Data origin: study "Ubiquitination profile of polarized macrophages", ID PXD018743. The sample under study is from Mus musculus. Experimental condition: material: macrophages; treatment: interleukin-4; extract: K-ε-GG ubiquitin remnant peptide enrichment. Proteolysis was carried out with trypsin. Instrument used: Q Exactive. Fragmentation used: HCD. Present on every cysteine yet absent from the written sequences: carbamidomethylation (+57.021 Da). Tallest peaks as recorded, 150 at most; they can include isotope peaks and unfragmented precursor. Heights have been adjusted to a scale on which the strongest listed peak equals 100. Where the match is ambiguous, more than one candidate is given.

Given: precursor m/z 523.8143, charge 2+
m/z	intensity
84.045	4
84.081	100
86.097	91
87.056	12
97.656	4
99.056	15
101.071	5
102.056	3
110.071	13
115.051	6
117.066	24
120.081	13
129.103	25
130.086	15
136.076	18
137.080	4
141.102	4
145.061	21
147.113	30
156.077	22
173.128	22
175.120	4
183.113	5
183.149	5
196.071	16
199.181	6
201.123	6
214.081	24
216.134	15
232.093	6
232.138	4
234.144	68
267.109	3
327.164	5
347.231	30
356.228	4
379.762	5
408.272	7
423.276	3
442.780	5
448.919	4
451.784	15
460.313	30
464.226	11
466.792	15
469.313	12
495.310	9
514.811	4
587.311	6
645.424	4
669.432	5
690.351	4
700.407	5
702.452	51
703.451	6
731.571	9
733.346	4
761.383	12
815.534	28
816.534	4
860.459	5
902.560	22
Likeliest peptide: GSSLK[+114.0429]ILSK [0.99]
Elemental formula: C45H83N13O15 | Calculated monoisotopic mass: 1045.6132 Da | Explained intensity: 74% | Bonds covered: 8 of 8 | Source protein: C-X-C chemokine receptor type 4 (Cxcr4, P70658) | Species: Mus musculus | Measured neutral mass: 1045.614 Da | Residues the ladder does not order: none
Peak identities: 84.081: immonium K-NH3 | 86.097: immonium L/I | 234.144: y2 | 702.452: y5 | 460.313: y4 | 147.113: y1 | 347.231: y3 | 815.534: y6 | 129.103: y1-H2O | 117.066: a2 | 214.081: b3-H2O | 173.128: internal-SL-CO | 902.560: y7 | 145.061: b2 | 451.784: y7++ | 130.086: y1-NH3 | 216.134: y2-H2O | 469.313: internal-LK[+114.0429]I | 495.310: y8++ | 408.272: y6++ | 703.451: y5 13C | 232.093: b3 | 201.123: internal-SL | 587.311: b5 | 700.407: b6 | 442.780: y7-H2O++ | 183.113: internal-SL-H2O | 327.164: b4-H2O | 514.811: parent-H2O++ | 356.228: internal-LK[+114.0429] | 816.534: y6 13C